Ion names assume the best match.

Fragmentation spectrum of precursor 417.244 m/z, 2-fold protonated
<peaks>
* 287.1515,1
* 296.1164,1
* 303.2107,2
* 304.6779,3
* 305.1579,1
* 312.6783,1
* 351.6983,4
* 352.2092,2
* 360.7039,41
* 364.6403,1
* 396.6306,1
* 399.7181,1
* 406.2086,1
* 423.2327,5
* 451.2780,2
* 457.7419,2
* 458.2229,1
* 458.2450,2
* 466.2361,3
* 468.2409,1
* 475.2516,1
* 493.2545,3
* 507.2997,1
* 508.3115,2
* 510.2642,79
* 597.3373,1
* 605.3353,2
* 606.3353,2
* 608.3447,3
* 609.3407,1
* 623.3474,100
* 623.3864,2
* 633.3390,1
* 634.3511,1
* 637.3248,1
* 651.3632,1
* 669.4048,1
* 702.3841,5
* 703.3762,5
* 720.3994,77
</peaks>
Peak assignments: 305.1579: y2-NH3, 351.6983: y6-H2O²⁺, 360.7039: y6²⁺, 406.2086: y3-NH3, 423.2327: y3, 510.2642: y4, 605.3353: y5-H2O, 623.3474: y5, 702.3841: y6-H2O, 703.3762: y6-NH3, 720.3994: y6
Putative IDs:
* IPLSTFR - near certain
Formula: C39H64N10O10
Theoretical neutral mass: 832.4807 Da
Explained intensity: 87%
Cleavages seen: 4 of 6
Neutral mass: 832.473 Da
Order taken from the database: T5-R7

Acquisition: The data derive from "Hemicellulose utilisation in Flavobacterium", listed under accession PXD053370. Sample: Flavobacterium sp. F52. Enzyme used for proteolysis: trypsin. The mass spectrometer was Orbitrap Fusion.